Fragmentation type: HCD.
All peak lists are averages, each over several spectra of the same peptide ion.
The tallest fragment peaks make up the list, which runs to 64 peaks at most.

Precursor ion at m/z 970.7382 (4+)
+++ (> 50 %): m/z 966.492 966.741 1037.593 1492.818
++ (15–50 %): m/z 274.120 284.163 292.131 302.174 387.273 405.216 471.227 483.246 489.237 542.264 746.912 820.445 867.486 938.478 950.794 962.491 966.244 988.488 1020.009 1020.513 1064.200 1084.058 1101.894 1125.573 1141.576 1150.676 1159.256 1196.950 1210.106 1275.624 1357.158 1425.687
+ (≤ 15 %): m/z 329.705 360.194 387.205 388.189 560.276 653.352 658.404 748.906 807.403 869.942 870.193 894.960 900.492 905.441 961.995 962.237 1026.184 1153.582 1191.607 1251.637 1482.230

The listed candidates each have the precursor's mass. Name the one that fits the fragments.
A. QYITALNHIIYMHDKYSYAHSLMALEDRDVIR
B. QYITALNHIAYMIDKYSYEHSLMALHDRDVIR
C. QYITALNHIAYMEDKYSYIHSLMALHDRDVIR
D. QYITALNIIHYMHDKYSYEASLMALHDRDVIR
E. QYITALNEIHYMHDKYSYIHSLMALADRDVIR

D, namely QYITALNIIHYMHDKYSYEASLMALHDRDVIR. Match counts for b and y ions: 20 for A, 12 for B, 12 for C, 24 for D and 13 for E.

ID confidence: 0.99
Explained peaks:
274.120	b2-H2O
292.131	b2
329.705	y5++
387.273	y3
388.189	b3-NH3
405.216	b3
489.237	b4-NH3
542.264	int KYSY
560.276	b5-NH3
658.404	y5
748.906	y13++
894.960	y15++
900.492	b8-NH3
938.478	y16++
950.794	y23+++
966.244	p-H2O++++
966.492	p-NH3++++
966.741	p-NH3++++ isotope
988.488	y24+++
1020.009	y17++
1020.513	y17++ isotope
1026.184	y25+++
1064.200	y26+++
1084.058	y18++
1101.894	y27+++
1125.573	y28+++
1141.576	y19++
1159.256	y29+++
1196.950	y30+++
1210.106	y20++
1275.624	y21++
1357.158	y22++
1425.687	y23++
1482.230	y24++